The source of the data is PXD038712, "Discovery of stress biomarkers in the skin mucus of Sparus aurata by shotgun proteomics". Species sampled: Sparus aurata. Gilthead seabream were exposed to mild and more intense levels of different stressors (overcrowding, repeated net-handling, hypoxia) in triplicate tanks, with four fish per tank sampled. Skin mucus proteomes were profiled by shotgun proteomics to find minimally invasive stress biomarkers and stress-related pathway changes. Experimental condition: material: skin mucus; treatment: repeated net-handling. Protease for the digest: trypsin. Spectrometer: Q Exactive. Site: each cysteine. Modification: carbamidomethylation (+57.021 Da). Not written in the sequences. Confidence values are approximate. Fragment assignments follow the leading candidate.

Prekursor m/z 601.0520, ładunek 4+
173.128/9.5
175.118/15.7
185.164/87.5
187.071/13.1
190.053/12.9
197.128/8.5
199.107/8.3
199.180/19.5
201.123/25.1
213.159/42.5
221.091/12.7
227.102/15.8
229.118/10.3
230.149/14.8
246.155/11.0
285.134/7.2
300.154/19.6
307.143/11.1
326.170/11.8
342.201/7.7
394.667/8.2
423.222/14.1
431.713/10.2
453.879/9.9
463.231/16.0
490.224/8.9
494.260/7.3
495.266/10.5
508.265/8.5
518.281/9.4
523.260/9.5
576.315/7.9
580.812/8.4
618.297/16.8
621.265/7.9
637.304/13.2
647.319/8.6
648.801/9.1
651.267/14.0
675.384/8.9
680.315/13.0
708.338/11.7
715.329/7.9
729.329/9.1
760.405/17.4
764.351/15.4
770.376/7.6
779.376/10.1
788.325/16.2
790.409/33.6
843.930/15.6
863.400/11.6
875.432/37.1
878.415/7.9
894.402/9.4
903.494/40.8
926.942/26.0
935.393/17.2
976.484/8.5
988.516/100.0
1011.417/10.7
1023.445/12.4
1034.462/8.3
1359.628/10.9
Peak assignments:
175.118  y1
651.267  y5
788.325  y6
394.667  y6++
935.393  y7
1034.462  y8
1359.628  y11
680.315  y11++
453.879  y11+++
878.415  y15++
926.942  y16++
618.297  y16+++
221.091  b2
Shortlist:
1. YGVTKPPLDAPEVVFHCQMGR, 0.90
Mods: only the fixed ones
Formula: C107H165N29O30S2
Intensity explained: 17%
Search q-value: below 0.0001
Source protein: Thiosulfate sulfurtransferase like domain containing 1 (tstd1, A0A671WG43)
Protein positions: 66-86
Taxon: Sparus aurata
Stretches of unproven order: Y1-G2, V3-K5, P7-A10, P11-V13, C17-G20